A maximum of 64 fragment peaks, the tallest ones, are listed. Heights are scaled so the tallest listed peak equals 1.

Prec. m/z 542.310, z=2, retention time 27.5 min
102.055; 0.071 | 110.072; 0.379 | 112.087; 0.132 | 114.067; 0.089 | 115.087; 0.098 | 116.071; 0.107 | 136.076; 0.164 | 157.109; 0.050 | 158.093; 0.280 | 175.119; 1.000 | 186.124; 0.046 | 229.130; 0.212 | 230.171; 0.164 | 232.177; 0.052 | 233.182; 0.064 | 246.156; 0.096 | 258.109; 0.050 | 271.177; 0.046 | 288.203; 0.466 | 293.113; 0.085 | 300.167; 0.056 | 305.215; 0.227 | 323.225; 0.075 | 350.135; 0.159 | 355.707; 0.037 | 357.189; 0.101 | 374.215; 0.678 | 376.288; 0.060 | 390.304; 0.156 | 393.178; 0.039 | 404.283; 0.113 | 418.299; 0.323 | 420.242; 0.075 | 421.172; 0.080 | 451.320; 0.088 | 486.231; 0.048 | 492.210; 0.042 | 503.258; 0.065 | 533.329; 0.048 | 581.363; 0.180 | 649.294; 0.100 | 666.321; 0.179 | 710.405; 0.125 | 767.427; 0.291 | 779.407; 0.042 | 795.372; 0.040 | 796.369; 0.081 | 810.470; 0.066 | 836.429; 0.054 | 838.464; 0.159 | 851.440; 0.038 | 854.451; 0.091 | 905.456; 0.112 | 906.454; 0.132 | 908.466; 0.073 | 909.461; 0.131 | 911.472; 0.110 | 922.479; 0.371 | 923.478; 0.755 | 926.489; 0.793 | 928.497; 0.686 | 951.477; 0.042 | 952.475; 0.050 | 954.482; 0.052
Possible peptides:
1) (tmtpro)-IYEGAAR (99%)
Modifications: a TMTpro tag on the N-terminus; Chemical formula: C42[13C]7H79N11[15N]2O14; Theoretical neutral mass: 1082.6045 Da; Intensity explained: 46%; Protein match: COMM domain-containing protein 2 (COMMD2, Q86X83); Observed mass: 1082.605 Da
Fragment ions: y1 175.119, y2 246.156, y4 374.215, y5 503.258, y6 666.321, b1 418.299, b2 581.363, b3 710.405, b4 767.427, b5 838.464, y1-H2O 157.109, y1-NH3 158.093, y2-NH3 229.130, y3-NH3 300.167, y4-NH3 357.189, y5-NH3 486.231, y6-NH3 649.294, a1 390.304, a5 810.470, internal-EGA 258.109, internal-YEG 350.135, internal-YEGA 421.172, E immonium 102.055, R-NH3 immonium 112.087, Y immonium 136.076, tag ion 305.215

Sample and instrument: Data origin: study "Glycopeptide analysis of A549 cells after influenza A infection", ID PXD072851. Sample conditions: organism: Homo sapiens; influenza A virus; strain: A549; material: cells; fraction: F13. The digesting enzyme was trypsin. How were the ions fragmented? By HCD.